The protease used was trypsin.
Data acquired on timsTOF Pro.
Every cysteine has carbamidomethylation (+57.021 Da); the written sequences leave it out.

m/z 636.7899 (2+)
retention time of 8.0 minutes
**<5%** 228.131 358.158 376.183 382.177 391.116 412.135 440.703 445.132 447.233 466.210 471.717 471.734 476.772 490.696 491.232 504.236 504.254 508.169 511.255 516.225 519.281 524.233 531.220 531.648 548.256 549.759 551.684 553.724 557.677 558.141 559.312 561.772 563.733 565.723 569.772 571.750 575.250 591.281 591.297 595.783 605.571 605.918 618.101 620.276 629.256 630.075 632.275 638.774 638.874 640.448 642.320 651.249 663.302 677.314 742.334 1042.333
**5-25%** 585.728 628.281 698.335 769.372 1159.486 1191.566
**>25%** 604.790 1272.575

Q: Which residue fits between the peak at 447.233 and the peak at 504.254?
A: The gap equals 57.021 and corresponds to glycine (G), which has a residue mass of 57.021.

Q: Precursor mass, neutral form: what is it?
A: Using (m/z − 1.00728) × 2, the mass is 1271.565 Da.

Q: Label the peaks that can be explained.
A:
y9-H2O²⁺	376.183
y10-H2O²⁺	440.703
y5	447.233
y6	504.254
b5-CH4SO	511.255
b5	575.250
precursor-CH4SO²⁺	604.790
precursor-NH3²⁺	628.281
b6	632.275
y8	698.335
y9	769.372
y12	1159.486
precursor	1272.575

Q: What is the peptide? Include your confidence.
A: INM[Oxidation]EAGHGGASGR (confident)

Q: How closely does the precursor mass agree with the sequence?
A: The calculated m/z comes out at 636.7911, for an error of -1.9 ppm.

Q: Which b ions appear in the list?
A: b5 and b6.